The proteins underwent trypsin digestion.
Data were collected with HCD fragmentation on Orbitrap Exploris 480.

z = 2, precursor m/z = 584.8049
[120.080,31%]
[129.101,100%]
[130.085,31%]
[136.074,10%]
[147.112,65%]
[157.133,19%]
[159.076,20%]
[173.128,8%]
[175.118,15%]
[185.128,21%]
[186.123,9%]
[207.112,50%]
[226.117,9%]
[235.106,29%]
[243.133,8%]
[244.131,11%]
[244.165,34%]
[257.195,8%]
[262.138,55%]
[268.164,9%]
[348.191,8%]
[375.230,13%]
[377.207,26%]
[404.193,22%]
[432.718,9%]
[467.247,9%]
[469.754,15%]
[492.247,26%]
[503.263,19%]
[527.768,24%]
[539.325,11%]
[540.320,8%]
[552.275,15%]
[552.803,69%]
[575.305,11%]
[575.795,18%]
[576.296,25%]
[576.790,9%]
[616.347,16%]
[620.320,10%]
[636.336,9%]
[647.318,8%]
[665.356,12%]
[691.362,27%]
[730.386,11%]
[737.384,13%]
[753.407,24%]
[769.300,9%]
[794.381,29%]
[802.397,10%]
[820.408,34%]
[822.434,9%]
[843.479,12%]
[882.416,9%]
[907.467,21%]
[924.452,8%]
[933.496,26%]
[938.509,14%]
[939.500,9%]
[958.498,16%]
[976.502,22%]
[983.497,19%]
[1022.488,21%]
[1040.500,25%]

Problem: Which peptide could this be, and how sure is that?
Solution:
1. KGVM(+15.99)TGGFIDK, firm

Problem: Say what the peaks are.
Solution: 129.101 y1-H2O; 552.803 p-CH4SO++; 147.112 y1; 262.138 y2; 120.080 imm F; 130.085 y1-NH3; 794.381 b8; 492.247 y9++; 576.296 p-NH3++; 1040.500 y10; 976.502 y10-CH4SO; 1022.488 b10; 907.467 b9; 983.497 y9; 575.795 p-H2O++; 958.498 b10-CH4SO; 375.230 y3; 737.384 y7; 730.386 b8-CH4SO; 244.131 y2-H2O; 268.164 b3-NH3; 636.336 y6; 186.123 b2; 257.195 a3; 647.318 b7

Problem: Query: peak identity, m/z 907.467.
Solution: m/z 907.467 is due to b9, that is, the first 9 residues (KGVMTGGFI), charge 1+.

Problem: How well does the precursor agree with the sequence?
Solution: The calculated m/z is 584.8052, so the error is -0.5 ppm.